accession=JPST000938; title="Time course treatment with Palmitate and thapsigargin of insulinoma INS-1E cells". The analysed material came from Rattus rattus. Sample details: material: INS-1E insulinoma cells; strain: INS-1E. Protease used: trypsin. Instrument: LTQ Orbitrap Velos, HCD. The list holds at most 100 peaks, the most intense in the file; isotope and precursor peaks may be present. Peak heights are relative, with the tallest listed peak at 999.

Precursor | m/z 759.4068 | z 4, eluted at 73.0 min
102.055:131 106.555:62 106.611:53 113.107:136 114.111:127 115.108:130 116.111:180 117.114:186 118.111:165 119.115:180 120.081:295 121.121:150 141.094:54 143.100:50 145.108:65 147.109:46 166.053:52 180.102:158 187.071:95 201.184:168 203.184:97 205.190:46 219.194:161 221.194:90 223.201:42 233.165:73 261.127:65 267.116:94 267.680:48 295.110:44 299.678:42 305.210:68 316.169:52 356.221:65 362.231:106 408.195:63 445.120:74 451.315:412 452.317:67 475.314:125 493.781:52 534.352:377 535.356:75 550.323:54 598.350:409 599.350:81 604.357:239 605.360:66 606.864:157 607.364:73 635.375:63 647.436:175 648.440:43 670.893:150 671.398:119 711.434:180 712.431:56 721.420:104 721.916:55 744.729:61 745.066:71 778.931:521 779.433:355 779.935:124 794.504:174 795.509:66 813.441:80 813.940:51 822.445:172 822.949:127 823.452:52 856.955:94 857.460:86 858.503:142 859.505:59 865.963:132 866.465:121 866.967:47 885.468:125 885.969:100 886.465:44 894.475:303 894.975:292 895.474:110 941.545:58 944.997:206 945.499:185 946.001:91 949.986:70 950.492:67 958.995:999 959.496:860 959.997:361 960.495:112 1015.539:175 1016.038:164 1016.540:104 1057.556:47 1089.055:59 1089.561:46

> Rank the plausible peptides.
#1 (itraq8)-GLEPERIIGATDSSGELM(ox)FLM(ox)K(itraq8)	high

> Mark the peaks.
| m/z | ion |
|---|---|
| 102.06 | E immonium |
| 113.11 | reporter ion |
| 114.11 | reporter ion |
| 115.11 | reporter ion |
| 116.11 | reporter ion |
| 117.11 | reporter ion |
| 118.11 | reporter ion |
| 119.12 | reporter ion |
| 121.12 | reporter ion |
| 187.07 | internal-GE |
| 261.13 | internal-LM(ox) |
| 267.12 | internal-M(ox)F-CO |
| 267.68 | y2-CH4SO++ |
| 295.11 | internal-M(ox)F |
| 299.68 | y2++ |
| 305.21 | tag ion |
| 356.22 | y3++ |
| 362.23 | b1+ |
| 408.20 | internal-LM(ox)F |
| 451.32 | y1+ |
| 452.32 | y1+ isotope |
| 475.31 | b2+ |
| 493.78 | b6++ |
| 534.35 | y2-CH4SO+ |
| 535.36 | y2-CH4SO+ isotope |
| 550.32 | b7++ |
| 598.35 | y2+ |
| 599.35 | y2+ isotope |
| 604.36 | b3+ |
| 605.36 | b3+ isotope |
| 606.86 | b8++ |
| 607.36 | b8++ isotope |
| 635.38 | b9++ |
| 647.44 | y3-CH4SO+ |
| 648.44 | y3-CH4SO+ isotope |
| 670.89 | b10++ |
| 671.40 | b10++ isotope |
| 711.43 | y3+ |
| 712.43 | y3+ isotope |
| 721.42 | b11++ |
| 721.92 | b11++ isotope |
| 778.93 | b12++ |
| 779.43 | b12++ isotope |
| 779.94 | b12++ 2nd isotope |
| 794.50 | y4-CH4SO+ |
| 795.51 | y4-CH4SO+ isotope |
| 813.44 | b13-H2O++ |
| 813.94 | b13-H2O++ isotope |
| 822.45 | b13++ |
| 822.95 | b13++ isotope |
| 823.45 | b13++ 2nd isotope |
| 856.96 | b14-H2O++ |
| 857.46 | b14-H2O++ isotope |
| 858.50 | y4+ |
| 859.51 | y4+ isotope |
| 865.96 | b14++ |
| 866.47 | b14++ isotope |
| 866.97 | b14++ 2nd isotope |
| 885.47 | b15-H2O++ |
| 885.97 | b15-H2O++ isotope |
| 886.47 | b15-H2O++ 2nd isotope |
| 894.48 | b15++ |
| 894.98 | b15++ isotope |
| 895.47 | b15++ 2nd isotope |
| 941.55 | y5-CH4SO+ |
| 949.99 | b16-H2O++ |
| 950.49 | b16-H2O++ isotope |
| 959.00 | b16++ |
| 959.50 | b16++ isotope |
| 960.00 | b16++ 2nd isotope |
| 960.50 | b16++ 3rd isotope |
| 1015.54 | b17++ |
| 1016.04 | b17++ isotope |
| 1016.54 | b17++ 2nd isotope |
| 1089.06 | b18++ |
| 1089.56 | b18++ isotope |

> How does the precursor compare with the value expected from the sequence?
m/z (calc) = 759.4067; error = +0.2 ppm.

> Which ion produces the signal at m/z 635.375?
That's b9++ at m/z 635.375, in other words the first 9 residues (GLEPERIIG), charge 2+.